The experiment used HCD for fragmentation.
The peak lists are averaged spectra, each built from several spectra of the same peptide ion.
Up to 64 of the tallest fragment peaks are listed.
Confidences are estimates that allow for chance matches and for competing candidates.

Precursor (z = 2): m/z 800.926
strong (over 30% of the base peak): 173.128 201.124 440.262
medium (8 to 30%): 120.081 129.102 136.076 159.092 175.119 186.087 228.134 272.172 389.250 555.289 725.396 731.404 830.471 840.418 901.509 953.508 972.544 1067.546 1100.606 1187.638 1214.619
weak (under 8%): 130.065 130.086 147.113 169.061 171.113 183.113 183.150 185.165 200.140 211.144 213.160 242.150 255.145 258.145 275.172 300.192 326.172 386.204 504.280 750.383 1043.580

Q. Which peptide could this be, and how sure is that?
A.
* INWSGAAAVNIDTLR (secure, 99%)

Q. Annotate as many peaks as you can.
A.
159.09	immonium W
175.12	y1
200.14	a2
228.13	b2
242.15	int(AAV)
389.25	y3
504.28	y4
731.40	y6
830.47	y7
901.51	y8
972.54	y9
1043.58	y10
1100.61	y11
1187.64	y12

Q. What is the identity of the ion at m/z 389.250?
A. The annotation at m/z 389.250 is y3, which stands for the last 3 residues (TLR), charge 1+.

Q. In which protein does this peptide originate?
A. Arylamine N-acetyltransferase (nhoA, P77567), residues 12 to 26.

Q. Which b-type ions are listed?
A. b2.